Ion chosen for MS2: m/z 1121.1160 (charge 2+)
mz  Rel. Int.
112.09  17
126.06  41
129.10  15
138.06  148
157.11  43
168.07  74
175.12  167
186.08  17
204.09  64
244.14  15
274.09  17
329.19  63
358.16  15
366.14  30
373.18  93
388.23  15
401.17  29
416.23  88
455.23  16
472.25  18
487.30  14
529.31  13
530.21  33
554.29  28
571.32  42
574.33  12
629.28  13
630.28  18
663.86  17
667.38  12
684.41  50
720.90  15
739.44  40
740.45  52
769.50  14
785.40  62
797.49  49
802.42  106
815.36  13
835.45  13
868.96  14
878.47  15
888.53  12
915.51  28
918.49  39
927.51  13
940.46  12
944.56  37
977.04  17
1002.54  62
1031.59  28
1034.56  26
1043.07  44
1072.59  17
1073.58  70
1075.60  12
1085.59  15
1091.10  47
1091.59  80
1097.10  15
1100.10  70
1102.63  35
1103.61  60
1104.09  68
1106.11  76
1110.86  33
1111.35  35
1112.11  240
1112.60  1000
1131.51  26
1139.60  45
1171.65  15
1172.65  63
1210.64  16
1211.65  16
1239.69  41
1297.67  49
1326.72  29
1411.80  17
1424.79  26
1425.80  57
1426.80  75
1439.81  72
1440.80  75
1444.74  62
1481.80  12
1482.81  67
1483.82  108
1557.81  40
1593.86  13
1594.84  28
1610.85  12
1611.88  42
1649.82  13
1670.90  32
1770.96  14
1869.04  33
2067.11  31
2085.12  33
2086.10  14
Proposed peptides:
1. RSEVVILFSAHSLPMSVVNR (very high)
Mods: none; Chemical formula: C99H165N29O28S; Theoretical neutral mass: 2240.2100 Da; Precursor mass error: +3.3 ppm; Intensity explained: 58%; Backbone bonds with an ion: 18 of 19; Protein's organism: Homo sapiens; Neutral mass: 2240.217 Da; Residues the ladder does not order: P14-M15
Ion assignments: precursor-NH3^2 (1112.60); precursor-H2O^2 (1112.11); y1 (175.12); y7 (802.42); b3 (373.18); b13 (1439.81); y13 (1444.74); y7-NH3 (785.40); y9 (1002.54); b6 (684.41); b7 (797.49); y12 (1297.67); y10 (1139.60); y19^2 (1043.07); y1-H2O (157.11); b5 (571.32); b11 (1239.69); y14 (1557.81); b17-H2O^2 (918.49); b8 (944.56); b10 (1102.63); y19 (2085.12); y17 (1869.04); y15 (1670.90); b19 (2067.11); b12 (1326.72); b9 (1031.59); y8 (915.51); b5-NH3 (554.29); b4 (472.25); b12^2 (663.86); imm(R-NH3) (112.09); b18^2 (977.04); a13 (1411.80); b4-NH3 (455.23); y11 13C (1211.65); y11 (1210.64); y3 (388.23); b2 (244.14); b10-NH3 (1085.59); y4 (487.30); a7 (769.50); b16-H2O^2 (868.96); b17^2 (927.51); y5 (574.33); b6-NH3 (667.38)
Probably co-isolated: GDVEEVQGPGVVGEFPIISPGR (2+, m/z 1119.58): y3 (329.19); b4 (401.17); y4 (416.23); y5 (529.31); b5 (530.21); b6 (629.28); y7 (739.44); y11 (1171.65); y14 (1424.79); y15 (1481.80)

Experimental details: This one is from Homo sapiens. Recorded for this sample: material: kidney tissue; method: LC-MS/MS, Q Exactive HF. Proteins were subjected to digestion with trypsin. The data were collected using HCD fragmentation.